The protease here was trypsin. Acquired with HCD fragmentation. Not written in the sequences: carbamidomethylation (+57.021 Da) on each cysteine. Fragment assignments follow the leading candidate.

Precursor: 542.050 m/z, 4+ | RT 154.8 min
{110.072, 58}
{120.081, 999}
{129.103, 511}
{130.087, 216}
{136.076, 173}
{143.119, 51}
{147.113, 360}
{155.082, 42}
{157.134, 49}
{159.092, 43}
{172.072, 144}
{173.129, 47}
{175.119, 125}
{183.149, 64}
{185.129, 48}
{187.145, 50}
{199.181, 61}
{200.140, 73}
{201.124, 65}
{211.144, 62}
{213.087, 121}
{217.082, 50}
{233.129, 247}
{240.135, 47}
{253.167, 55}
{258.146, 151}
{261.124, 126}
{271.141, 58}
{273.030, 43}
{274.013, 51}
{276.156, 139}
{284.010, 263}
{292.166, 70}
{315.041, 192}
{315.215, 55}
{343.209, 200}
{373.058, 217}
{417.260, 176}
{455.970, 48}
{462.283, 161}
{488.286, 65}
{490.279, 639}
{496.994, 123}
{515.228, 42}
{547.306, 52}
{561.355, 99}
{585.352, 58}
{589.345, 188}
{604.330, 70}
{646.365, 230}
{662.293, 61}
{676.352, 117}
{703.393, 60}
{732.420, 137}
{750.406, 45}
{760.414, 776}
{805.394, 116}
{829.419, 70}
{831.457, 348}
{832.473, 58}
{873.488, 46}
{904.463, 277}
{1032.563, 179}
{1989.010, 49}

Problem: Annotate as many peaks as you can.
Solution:
mz,ion
120.08,F immonium
129.10,y1-H2O
130.09,y1-NH3
136.08,Y immonium
147.11,y1
157.13,int AI-CO
172.07,int GN
183.15,int LP-CO
185.13,int AI
211.14,int LP
217.08,int ES
233.13,int PY-CO
258.15,y2-H2O
261.12,int PY
271.14,int VGN
276.16,y2
292.17,int YK
315.22,a3
343.21,b3
462.28,a4
488.29,int PYKV
490.28,b4
547.31,y5
561.36,a5
589.35,b5
646.37,b6
676.35,y6
703.39,y12++
732.42,a7
760.41,b7
805.39,y7
873.49,b8
904.46,y8
1032.56,y9

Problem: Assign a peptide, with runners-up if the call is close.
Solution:
#1 RSVFVGNLPYKVEESAIEK (probable)